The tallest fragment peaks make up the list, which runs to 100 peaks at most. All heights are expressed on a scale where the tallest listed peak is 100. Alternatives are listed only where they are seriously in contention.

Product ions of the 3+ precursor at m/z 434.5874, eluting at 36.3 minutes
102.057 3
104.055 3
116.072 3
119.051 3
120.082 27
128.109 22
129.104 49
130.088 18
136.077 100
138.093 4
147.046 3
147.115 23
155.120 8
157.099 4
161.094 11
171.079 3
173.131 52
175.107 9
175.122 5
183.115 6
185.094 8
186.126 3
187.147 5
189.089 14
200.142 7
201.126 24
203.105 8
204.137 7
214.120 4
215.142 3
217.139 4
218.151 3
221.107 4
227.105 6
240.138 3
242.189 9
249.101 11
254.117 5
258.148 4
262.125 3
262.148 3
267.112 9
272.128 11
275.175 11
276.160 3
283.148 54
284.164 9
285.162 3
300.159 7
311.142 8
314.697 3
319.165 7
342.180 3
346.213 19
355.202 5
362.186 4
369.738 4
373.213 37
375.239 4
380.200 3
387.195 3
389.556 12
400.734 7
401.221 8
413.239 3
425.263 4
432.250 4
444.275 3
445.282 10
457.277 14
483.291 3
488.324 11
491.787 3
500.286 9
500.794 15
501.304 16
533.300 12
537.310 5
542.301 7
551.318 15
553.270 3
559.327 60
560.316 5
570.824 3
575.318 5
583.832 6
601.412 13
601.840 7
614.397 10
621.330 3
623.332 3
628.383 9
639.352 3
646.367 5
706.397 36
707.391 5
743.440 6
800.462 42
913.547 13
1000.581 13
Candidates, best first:
* VTTSLGELKPEK (almost certain)
Modifications: none
Chemical formula: C57H100N14O20
Calculated monoisotopic mass: 1300.7238 Da
Precursor mass error: +12.7 ppm
Intensity explained: 35%
Bonds covered: 10 of 11
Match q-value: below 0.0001
Measured neutral mass: 1300.740 Da
Fragment ions: a2 = 173.131, y1-H2O = 129.104, y7 = 800.462, y3 = 373.213, b2 = 201.126, y1 = 147.115, y1-NH3 = 130.088, y10²⁺ = 551.318, y9²⁺ = 500.794, y8²⁺ = 457.277, y8 = 913.547, y9 = 1000.581, y5 = 614.397, b3-H2O = 284.164, y11²⁺ = 601.840, internal LGE = 300.159, y7²⁺ = 400.734, b2-H2O = 183.115, y6 = 743.440, y3-H2O = 355.202, y2-H2O = 258.148, y2 = 276.160, internal SLGE = 387.195, imm(E) = 102.057, y9-H2O²⁺ = 491.787
Probably mixed in: YFNVAGAK [z=2] - y2 = 218.151, y3 = 275.175, b2 = 311.142, y4 = 346.213, y5 = 445.282, y6 = 559.327, y7 = 706.397

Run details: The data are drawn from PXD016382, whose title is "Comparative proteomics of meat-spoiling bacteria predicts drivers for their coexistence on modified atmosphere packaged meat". Recorded for this sample: material: bacterial cells; medium: meat simulation medium; time: exponential growth phase. The protein sample was treated with trypsin for digestion. Instrument = Q Exactive HF-X; fragmentation = HCD.